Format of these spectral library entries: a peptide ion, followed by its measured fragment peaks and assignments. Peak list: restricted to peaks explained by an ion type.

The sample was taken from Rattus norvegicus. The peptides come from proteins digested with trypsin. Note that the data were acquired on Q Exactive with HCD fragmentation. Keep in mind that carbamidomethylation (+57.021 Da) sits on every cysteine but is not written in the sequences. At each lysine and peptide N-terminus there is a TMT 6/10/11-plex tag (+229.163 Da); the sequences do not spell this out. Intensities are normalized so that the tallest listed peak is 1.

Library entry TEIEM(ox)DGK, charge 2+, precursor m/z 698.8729
230.170 0.17 (cleaved tag)
303.223 0.03 (a1)
331.217 0.05 (b1)
376.275 0.02 (y1)
432.265 0.03 (a2)
433.297 0.25 (y2)
460.260 0.13 (b2)
545.349 0.04 (a3)
548.323 0.04 (y3)
573.344 0.06 (b3)
631.361 0.06 (y4-CH4SO)
666.873 1.00 (precursor-CH4SO++)
674.392 0.05 (a4)
689.865 0.02 (precursor-H2O++)
702.386 0.08 (b4)
760.402 0.05 (y5-CH4SO)
785.421 0.02 (b5-CH4SO)
873.486 0.04 (y6-CH4SO)
900.450 0.12 (b6-CH4SO)
957.471 0.01 (b7-CH4SO)
964.448 0.02 (b6)
1002.530 0.03 (y7-CH4SO)
Confidence in the match: 0.99

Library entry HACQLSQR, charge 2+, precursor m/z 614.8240
101.071 0.07 (immonium Q)
110.071 0.54 (immonium H)
112.087 0.05 (immonium R-NH3)
158.092 0.07 (y1-NH3)
175.119 0.28 (y1)
230.170 1.00 (cleaved tag)
286.151 0.05 (y2-NH3)
303.177 0.06 (y2)
339.234 0.21 (a1)
360.133 0.09 (internal ACQ)
363.680 0.22 (b4++)
367.228 0.45 (b1)
373.183 0.10 (y3-NH3)
390.208 0.11 (y3)
438.266 0.18 (b2)
454.735 0.06 (b6-H2O++)
503.294 0.06 (y4)
570.300 0.06 (a3)
598.297 0.24 (b3)
631.351 0.08 (y5)
698.357 0.09 (a4)
726.353 0.38 (b4)
791.383 0.19 (y6)
811.445 0.05 (a5)
839.437 0.15 (b5)
862.418 0.59 (y7)
908.461 0.09 (b6-H2O)
926.470 0.08 (b6)
Confidence in the match: 0.99

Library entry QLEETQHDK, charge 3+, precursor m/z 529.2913
101.071 0.18 (immonium Q)
102.055 0.20 (immonium E)
110.072 0.97 (immonium H)
230.113 0.05 (internal TQ)
230.170 0.49 (cleaved tag)
243.134 0.03 (internal LE)
253.093 0.08 (internal HD)
314.684 0.57 (y3++)
330.234 0.08 (a1)
358.228 0.40 (b1)
369.709 0.07 (y4-H2O++)
370.200 0.18 (y4-NH3++)
376.275 0.92 (y1)
429.236 0.03 (y5++)
443.317 0.06 (a2)
471.312 0.43 (b2)
473.291 0.04 (y2-H2O)
491.302 1.00 (y2)
523.616 0.07 (precursor-NH3+++)
572.360 0.08 (a3)
600.355 0.56 (b3)
605.798 0.05 (b8++)
614.820 0.05 (y8++)
628.361 0.51 (y3)
701.403 0.15 (a4)
729.397 0.59 (b4)
739.392 0.10 (y4-NH3)
756.418 0.05 (y4)
802.449 0.08 (a5)
812.434 0.17 (b5-H2O)
830.445 0.24 (b5)
857.469 0.03 (y5)
930.508 0.06 (a6)
940.493 0.07 (b6-H2O)
958.502 0.21 (b6)
Confidence in the match: 0.99

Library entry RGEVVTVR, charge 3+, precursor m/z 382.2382
102.055 0.11 (immonium E)
112.087 0.17 (immonium R-NH3)
158.092 0.28 (y1-NH3)
173.128 0.28 (internal VT-CO)
175.119 0.95 (y1)
183.112 0.08 (internal VT-H2O)
193.639 0.10 (b1++)
201.123 0.17 (internal VT)
230.170 0.28 (cleaved tag)
257.161 0.17 (y2-NH3)
274.187 0.18 (y2)
286.671 0.72 (b3++)
336.205 0.30 (b4++)
358.207 0.11 (y3-NH3)
375.234 0.73 (y3)
385.739 0.39 (b5++)
426.265 0.31 (b2-NH3)
427.258 0.28 (b6-H2O++)
436.263 0.23 (b6++)
474.302 0.59 (y4)
555.308 1.00 (b3-NH3)
572.335 0.14 (b3)
573.372 0.20 (y5)
654.376 0.27 (b4-NH3)
671.402 0.18 (b4)
742.478 0.08 (a5)
759.435 0.21 (y7)
770.473 0.09 (b5)
Confidence in the match: 0.99